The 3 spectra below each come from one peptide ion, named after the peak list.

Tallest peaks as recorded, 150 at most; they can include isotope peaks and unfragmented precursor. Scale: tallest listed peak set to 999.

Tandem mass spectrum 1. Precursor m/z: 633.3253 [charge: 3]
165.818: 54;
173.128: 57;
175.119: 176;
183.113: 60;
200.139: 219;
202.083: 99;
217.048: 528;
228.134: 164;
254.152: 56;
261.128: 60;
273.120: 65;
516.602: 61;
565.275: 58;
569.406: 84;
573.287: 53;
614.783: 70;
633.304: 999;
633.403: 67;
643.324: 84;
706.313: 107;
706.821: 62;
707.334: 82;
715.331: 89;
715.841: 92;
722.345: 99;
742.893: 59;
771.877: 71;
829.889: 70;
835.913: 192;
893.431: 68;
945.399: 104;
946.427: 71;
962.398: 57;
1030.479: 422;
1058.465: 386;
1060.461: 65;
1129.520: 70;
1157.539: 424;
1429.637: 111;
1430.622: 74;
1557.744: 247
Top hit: QVKLDEQLMEMQHLR
Match probability: 90%
Lower-ranked matches: none
Theoretical neutral mass: 1896.9550 Da
Precursor mass error: -0.5 ppm
Precursor neutral mass: 1896.954 Da
Fragment matches: 175.12 y1, 200.14 a2, 228.13 b2, 706.31 y11-H2O²⁺, 706.82 y11-H2O²⁺ isotope, 715.33 y11²⁺, 771.88 y12²⁺, 835.91 y13²⁺, 1429.64 y11

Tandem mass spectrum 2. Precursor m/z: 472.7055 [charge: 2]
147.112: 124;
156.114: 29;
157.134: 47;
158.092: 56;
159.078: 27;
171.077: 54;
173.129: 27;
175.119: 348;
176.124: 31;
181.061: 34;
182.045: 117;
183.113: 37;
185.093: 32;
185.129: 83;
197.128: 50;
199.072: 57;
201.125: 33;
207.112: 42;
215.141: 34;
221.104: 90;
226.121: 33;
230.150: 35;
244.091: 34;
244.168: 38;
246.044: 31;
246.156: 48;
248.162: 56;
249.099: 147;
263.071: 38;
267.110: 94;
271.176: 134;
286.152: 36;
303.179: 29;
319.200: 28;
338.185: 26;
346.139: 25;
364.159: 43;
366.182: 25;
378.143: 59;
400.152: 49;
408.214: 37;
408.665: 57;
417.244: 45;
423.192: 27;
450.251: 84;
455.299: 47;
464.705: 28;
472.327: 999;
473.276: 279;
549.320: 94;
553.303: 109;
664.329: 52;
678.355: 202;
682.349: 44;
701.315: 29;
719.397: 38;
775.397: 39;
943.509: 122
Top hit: DM[+15.9949]ESFATK
Match probability: 90%
Lower-ranked matches: none
Theoretical neutral mass: 943.3957 Da
Precursor mass error: +0.8 ppm
Precursor neutral mass: 943.396 Da
Fragment matches: 147.11 y1, 199.07 b2-CH4SO, 230.15 y2-H2O, 248.16 y2, 263.07 b2, 319.20 y3, 553.30 y5, 664.33 y6-H2O, 682.35 y6

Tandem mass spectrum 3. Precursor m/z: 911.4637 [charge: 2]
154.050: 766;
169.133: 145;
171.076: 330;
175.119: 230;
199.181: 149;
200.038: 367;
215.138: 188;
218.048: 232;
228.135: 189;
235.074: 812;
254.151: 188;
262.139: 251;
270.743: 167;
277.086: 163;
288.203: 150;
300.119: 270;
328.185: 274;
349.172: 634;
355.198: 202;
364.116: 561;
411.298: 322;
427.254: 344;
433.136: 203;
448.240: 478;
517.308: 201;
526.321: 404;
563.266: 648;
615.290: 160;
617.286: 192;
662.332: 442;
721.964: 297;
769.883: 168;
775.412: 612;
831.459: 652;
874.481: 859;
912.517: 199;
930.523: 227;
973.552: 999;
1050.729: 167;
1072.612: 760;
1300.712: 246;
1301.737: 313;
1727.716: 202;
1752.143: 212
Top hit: SM[+15.9949]ESADLVVVLVDVSDK
Match probability: 99%
Lower-ranked matches: none
Theoretical neutral mass: 1820.9077 Da
Precursor mass error: +2.8 ppm
Precursor neutral mass: 1820.913 Da
Fragment matches: 171.08 b2-CH4SO, 235.07 b2, 262.14 y2, 277.09 internal M[+15.9949]E, 300.12 b3-CH4SO, 328.19 internal DLV, 349.17 y3, 364.12 b3, 411.30 internal LVVV, 427.25 internal DLVV, 433.14 b4-H2O, 448.24 y4, 563.27 y5, 662.33 y6, 775.41 y7, 874.48 y8, 973.55 y9, 1072.61 y10, 1300.71 y12

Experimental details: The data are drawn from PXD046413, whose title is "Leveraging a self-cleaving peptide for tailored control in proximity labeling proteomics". The analysed material came from Homo sapiens. Proteins were cut into peptides with trypsin. Spectra were acquired on Q Exactive HF. Where isotope peaks gave a fragment's charge, it was converted to its singly charged m/z.